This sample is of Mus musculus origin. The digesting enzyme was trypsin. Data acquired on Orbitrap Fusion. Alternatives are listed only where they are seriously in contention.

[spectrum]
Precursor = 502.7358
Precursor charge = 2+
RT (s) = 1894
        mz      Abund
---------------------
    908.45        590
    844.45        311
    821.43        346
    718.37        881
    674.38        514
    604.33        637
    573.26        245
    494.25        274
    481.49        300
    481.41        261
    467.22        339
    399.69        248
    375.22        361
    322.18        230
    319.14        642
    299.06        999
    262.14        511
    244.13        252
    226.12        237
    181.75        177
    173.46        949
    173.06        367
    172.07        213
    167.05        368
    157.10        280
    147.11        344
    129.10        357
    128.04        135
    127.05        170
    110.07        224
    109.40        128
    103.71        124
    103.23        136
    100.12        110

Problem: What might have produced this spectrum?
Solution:
1. DGNNTQLS[+27.9949]K (0.90)

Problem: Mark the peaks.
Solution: 129.10 (y1-H2O) | 147.11 (y1) | 173.06 (b2) | 244.13 (y2-H2O) | 262.14 (y2) | 375.22 (y3) | 604.33 (y5) | 718.37 (y6)

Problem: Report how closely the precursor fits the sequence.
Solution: The expected m/z is 502.7358, making the error 0.0 ppm.

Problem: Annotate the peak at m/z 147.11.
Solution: The peak at m/z 147.11 is y1: the last residue (K), charge 1+.

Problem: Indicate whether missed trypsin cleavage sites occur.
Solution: None.